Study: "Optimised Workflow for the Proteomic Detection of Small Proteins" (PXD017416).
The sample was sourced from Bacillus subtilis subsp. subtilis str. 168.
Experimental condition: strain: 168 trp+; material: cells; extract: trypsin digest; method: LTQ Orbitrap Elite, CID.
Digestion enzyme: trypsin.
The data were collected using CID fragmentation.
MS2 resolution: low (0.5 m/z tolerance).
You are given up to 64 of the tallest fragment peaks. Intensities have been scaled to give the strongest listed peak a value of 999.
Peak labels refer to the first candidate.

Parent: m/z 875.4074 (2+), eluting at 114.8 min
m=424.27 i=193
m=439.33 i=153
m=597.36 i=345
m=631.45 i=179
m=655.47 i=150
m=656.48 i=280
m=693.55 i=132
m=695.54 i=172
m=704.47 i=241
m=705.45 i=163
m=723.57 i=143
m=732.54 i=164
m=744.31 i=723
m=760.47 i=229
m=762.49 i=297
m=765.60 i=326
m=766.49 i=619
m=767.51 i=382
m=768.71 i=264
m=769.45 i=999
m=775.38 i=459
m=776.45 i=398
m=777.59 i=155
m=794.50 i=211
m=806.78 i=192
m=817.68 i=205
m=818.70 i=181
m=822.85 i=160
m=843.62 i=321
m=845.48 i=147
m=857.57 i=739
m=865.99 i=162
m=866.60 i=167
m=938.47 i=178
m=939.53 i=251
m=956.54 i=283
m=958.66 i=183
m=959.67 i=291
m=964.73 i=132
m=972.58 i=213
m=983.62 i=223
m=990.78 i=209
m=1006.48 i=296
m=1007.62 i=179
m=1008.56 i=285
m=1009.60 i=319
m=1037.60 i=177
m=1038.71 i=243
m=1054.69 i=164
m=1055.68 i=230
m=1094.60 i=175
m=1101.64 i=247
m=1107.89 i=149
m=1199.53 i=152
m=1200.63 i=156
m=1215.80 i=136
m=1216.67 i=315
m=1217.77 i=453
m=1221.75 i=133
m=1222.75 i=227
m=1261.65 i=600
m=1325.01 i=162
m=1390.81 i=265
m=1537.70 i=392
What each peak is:
439.33,y3 +YEK
597.36,y5 +GT
744.31,y6 +F
857.57,y7 +I
972.58,y8 +D
1101.64,y9 +E
1261.65,y10 +C(+57.02)
1390.81,y11 +E
1537.70,y12 +F
769.45,y12++
1006.48,b8
631.45,b5-H2O or y10++
760.47,b6-H2O or y12-H2O++
866.60,precursor-H2O++
1007.62,b8 M+1
Sequence: IVFEC(+57.02)EDIFGTYEK - very strong
Mods: carbamidomethylation on C5
Elemental formula: C80H116N16O26S
Theoretical neutral mass: 1748.7967 Da
Matched intensity: 34%
Neutral mass: 1748.800 Da
Peptide ends: one end was not made by the enzyme